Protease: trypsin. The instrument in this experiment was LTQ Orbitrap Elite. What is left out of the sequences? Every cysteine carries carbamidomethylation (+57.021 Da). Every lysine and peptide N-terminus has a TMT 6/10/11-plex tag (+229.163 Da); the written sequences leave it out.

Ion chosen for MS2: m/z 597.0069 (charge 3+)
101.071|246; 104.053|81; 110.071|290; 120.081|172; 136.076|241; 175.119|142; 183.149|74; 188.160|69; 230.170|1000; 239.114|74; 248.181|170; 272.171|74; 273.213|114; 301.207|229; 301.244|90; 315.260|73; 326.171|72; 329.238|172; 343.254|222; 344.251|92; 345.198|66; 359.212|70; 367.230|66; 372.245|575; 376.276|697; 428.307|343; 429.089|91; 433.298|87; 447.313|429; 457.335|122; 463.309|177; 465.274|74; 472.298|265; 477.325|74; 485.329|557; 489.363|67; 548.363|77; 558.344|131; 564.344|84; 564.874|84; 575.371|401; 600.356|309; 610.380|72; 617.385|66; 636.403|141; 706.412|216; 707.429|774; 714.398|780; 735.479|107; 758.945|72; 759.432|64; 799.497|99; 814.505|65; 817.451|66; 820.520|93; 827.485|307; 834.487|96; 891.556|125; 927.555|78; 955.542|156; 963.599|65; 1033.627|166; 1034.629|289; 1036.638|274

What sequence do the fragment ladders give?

At charge 3+, a precursor m/z of 597.0069 gives a neutral mass of 1787.999 Da.

y series, C-terminal end first, starting from the mass of water plus a proton (19.018):
y1 376.276: +357.258 = K(+229.16)
y2 447.313: +71.037 = A
y3 575.371: +128.058 = Q
y4 706.412: +131.041 = M
From the end of the y ladder to the whole peptide (MH+): 1082.59 = residues left unassigned

The b ladder begins at 1.007 (a proton) and is read from the N-terminus:
b1 343.254: +342.247 = L/I with the terminal +229.16
b2 472.298: +129.044 = E
b3 600.356: +128.058 = Q
b4 714.398: +114.042 = N
b5 827.485: +113.087 = L/I
b6 955.542: +128.057 = Q

Between the cleavages of b 955.542 and y 706.412, by the precursor mass: 128.06 = Q

The assignment is LEQNLQQMQAK, and calculation gives its mass as 1787.997 Da. Note that the steps do not separate L from I.

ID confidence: high, 99%
Labelled peaks:
376.276 → y1
447.313 → y2
575.371 → y3
706.412 → y4
343.254 → b1
472.298 → b2
600.356 → b3
714.398 → b4
827.485 → b5
955.542 → b6
558.344 → y3-NH3
345.198 → y4-NH3^2
817.451 → y5-NH3
315.260 → a1
101.071 → imm. Q
104.053 → imm. M
230.170 → whole tag